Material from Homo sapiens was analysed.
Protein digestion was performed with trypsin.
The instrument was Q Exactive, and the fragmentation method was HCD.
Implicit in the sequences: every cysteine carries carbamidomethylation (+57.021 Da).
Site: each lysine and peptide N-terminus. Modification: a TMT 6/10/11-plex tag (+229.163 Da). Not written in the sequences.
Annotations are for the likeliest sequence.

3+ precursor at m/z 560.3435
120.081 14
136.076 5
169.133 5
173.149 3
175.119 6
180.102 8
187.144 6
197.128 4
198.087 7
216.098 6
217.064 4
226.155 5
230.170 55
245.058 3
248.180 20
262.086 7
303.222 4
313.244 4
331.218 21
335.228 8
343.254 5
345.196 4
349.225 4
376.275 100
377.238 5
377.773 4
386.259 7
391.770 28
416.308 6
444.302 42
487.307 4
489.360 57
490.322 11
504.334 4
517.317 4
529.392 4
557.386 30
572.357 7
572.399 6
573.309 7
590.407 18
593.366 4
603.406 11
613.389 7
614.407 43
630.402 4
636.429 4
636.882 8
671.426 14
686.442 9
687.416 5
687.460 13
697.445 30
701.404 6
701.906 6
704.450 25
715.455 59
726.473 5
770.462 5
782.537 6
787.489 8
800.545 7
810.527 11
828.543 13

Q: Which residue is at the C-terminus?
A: Lysine, K.

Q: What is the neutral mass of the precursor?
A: 1678.009 Da, i.e. (m/z − 1.00728) × 3.

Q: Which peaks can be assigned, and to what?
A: y1 (376.275); y2 (489.360); y3 (590.407); y4 (704.450); b1 (331.218); b2 (444.302); b3 (557.386); b4 (614.407); b5 (715.455); b6 (828.543); y3-H2O (572.399); y4-H2O (686.442); y5-CH4SO (787.489); b5-H2O (697.445); b6-H2O (810.527); a1 (303.222); a2 (416.308); a3 (529.392); a5 (687.460); a6 (800.545); int NT-H2O (198.087); int NT (216.098); int M[+15.9949]N (262.086); cleaved tag (230.170)

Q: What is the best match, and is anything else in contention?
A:
  TILGTIM[+15.9949]NTIK [confident, 99%]